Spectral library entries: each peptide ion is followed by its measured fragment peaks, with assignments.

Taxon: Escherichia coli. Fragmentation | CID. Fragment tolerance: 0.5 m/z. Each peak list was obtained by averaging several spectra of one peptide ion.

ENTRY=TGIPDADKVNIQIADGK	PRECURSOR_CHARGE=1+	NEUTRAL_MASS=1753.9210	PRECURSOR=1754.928
{736.40, 8}
{879.40, 14} <b9-H2O>
{882.50, 13}
{897.50, 11} <b9>
{981.50, 8}
{1068.30, 22}
{1085.80, 24} <y10>
{1086.60, 10}
{1094.30, 16}
{1124.60, 20} <b11>
{1252.80, 9} <b12>
{1253.90, 13}
{1271.70, 33} <y12>
{1272.80, 16} <y12 isotope>
{1280.50, 14}
{1365.50, 19}
{1410.80, 19}
{1436.70, 19} <b14>
{1437.60, 8} <b14 isotope>
{1465.70, 16} <y14-H2O>
{1466.80, 11} <y14-H2O isotope>
{1483.80, 28} <y14>
{1484.90, 18} <y14 isotope>
{1533.60, 18} <b15-H2O>
{1534.70, 31} <b15-NH3>
{1535.60, 22} <b15-NH3 isotope>
{1551.70, 100} <b15>
{1552.70, 80} <b15 isotope>
{1596.60, 8}
{1608.40, 16}
{1609.60, 19}
{1626.70, 17}
{1627.40, 25}
{1710.90, 14}
{1719.00, 22}
{1719.90, 28}
{1721.40, 9}
{1722.10, 10}
{1736.90, 40} <p-H2O>
{1738.10, 17}
Confidence: 0.99